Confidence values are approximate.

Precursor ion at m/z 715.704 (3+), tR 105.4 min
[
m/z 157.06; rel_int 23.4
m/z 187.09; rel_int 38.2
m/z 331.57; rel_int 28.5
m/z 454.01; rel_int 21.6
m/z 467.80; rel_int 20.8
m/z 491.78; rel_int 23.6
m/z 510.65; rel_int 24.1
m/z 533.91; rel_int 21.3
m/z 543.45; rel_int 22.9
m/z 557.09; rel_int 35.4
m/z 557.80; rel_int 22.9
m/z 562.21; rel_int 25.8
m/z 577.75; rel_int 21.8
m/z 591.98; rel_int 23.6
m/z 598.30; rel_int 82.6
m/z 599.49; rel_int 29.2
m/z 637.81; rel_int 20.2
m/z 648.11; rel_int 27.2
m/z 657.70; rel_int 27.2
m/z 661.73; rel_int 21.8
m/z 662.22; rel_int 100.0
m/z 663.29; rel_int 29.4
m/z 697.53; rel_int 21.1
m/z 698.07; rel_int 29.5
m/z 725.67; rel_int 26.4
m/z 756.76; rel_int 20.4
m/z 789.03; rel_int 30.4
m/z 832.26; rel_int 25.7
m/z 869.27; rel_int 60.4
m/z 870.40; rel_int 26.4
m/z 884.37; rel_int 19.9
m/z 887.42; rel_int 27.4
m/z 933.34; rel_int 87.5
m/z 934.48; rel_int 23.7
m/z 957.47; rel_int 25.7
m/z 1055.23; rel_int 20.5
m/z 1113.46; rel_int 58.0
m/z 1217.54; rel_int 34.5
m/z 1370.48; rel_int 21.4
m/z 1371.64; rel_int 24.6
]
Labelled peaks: 157.06 b2 or y1-H2O; 187.09 b4++; 331.57 y6++; 557.09 b10++; 591.98 y16+++; 657.70 b12++ or y18-H2O+++; 662.22 y6; 663.29 y6 iso1; 756.76 y14-H2O++; 832.26 y8; 884.37 b8; 887.42 y16++; 933.34 y9; 934.48 y9 iso1; 957.47 b18++; 1113.46 b10; 1370.48 b13
Best hit: GVSEIERLNDVTGLPM(+15.99)VSGR
ID confidence: 90%
Theoretical neutral mass: 2144.0896 Da; Cleavages seen: 8 of 19; Protein match: Outer membrane protein assembly factor BamB (bamB, Q0K965); Position in protein: 235-254; Neutral mass: 2144.090 Da; Order not shown by the fragments: G1-E4, I5-L8, N9-D10, P15-S18, G19-R20

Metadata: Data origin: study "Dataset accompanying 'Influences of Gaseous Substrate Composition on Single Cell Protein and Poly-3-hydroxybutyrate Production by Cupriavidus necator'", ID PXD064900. Species of origin: Cupriavidus necator H16. Recorded for this sample: strain: H16 (ATCC 17699); material: cell pellet; medium: defined minimal medium DSM 55 modified. Peptides were produced with trypsin as the protease. Instrument for these spectra: Orbitrap Fusion Lumos. The fragment scans are low resolution (about ±0.5 m/z).